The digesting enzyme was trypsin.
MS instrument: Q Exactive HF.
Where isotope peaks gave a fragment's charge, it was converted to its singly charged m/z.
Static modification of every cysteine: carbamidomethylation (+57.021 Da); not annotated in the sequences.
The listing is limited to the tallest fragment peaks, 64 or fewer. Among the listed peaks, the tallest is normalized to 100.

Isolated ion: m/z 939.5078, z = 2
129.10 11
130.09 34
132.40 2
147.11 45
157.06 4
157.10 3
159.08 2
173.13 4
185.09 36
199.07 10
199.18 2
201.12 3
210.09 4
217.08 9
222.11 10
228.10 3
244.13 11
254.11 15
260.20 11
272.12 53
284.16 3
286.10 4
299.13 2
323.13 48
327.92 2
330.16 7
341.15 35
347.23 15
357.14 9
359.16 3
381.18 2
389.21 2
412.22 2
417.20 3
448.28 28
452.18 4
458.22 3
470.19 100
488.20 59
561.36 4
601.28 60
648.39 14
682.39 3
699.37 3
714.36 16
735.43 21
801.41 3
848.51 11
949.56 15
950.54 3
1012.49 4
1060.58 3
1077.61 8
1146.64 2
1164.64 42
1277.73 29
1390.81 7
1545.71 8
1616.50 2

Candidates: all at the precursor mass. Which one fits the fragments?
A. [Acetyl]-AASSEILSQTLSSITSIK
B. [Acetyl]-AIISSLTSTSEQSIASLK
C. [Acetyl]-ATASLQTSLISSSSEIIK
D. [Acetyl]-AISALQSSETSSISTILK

It's A: [Acetyl]-AASSEILSQTLSSITSIK. Matches (b and y ions) = 20 for A, 3 for B, 2 for C and 5 for D.

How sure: 99%
Fragment annotation:
147.11 → y1
260.20 → y2
347.23 → y3
448.28 → y4
561.36 → y5
648.39 → y6
735.43 → y7
848.51 → y8
949.56 → y9
1077.61 → y10
1164.64 → y11
1277.73 → y12
1390.81 → y13
185.09 → b2
272.12 → b3
359.16 → b4
488.20 → b5
601.28 → b6
714.36 → b7
801.41 → b8
129.10 → y1-H2O
130.09 → y1-NH3
1060.58 → y10-NH3
1146.64 → y11-H2O
254.11 → b3-H2O
341.15 → b4-H2O
470.19 → b5-H2O
1012.49 → b10-H2O
157.10 → a2
244.13 → a3
159.08 → internal AS
173.13 → internal LS-CO
199.07 → internal SE-H2O
201.12 → internal LS
217.08 → internal SE
330.16 → internal SEI
389.21 → internal TLSS
417.20 → internal SSEI